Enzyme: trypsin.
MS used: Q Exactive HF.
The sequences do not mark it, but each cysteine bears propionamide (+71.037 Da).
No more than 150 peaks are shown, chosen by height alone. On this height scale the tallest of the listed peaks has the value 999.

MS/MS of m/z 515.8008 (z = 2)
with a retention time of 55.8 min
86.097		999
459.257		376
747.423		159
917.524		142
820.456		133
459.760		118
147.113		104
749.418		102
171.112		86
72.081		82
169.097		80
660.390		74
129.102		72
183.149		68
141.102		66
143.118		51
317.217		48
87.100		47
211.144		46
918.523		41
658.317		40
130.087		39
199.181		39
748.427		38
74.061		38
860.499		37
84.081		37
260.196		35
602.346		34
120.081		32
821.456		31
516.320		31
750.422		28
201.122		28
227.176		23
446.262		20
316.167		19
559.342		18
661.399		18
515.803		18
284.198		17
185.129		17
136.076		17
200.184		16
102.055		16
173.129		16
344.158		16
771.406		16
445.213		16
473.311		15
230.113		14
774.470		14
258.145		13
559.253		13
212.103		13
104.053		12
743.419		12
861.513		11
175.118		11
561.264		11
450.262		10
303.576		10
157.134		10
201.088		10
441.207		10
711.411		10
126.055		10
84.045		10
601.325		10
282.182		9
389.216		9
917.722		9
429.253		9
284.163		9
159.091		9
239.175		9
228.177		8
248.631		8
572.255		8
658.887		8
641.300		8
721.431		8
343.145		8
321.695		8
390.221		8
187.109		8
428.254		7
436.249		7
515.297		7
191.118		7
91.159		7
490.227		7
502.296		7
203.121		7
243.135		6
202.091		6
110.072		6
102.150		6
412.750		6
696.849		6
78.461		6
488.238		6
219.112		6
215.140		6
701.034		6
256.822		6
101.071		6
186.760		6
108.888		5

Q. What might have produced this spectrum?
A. LPAFENVLK (99%)

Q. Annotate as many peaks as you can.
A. 86.097 imm L/I; 459.257 y8 2+; 820.456 y7; 459.760 y8 2+ iso1; 147.113 y1; 749.418 y6; 72.081 imm V; 169.097 internal-PA; 129.102 y1-H2O; 183.149 a2; 141.102 internal-PA-CO; 87.100 imm L/I iso1; 211.144 b2; 658.317 internal-PAFENV; 130.087 y1-NH3; 84.081 imm K-NH3; 260.196 y2; 602.346 y5; 120.081 imm F; 821.456 y7 iso1; 750.422 y6 iso1; 316.167 internal-PAF; 515.803 precursor 2+; 102.055 imm E; 771.406 b7; 473.311 y4; 559.253 internal-PAFEN; 84.045 imm E-H2O; 282.182 b3; 429.253 b4; 191.118 internal-AF-CO; 490.227 internal-FENV; 219.112 internal-AF

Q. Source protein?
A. Glutathione S-transferase A1 (GSTA1, Q28035), residues 133 to 141 (not unique: other genes encoding it, 1).

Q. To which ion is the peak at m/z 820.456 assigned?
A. You are looking at y7 at m/z 820.456, which corresponds to the last 7 residues (AFENVLK), charge 1+.

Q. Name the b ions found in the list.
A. b2, b3, b4 and b7.

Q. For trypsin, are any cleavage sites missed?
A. No.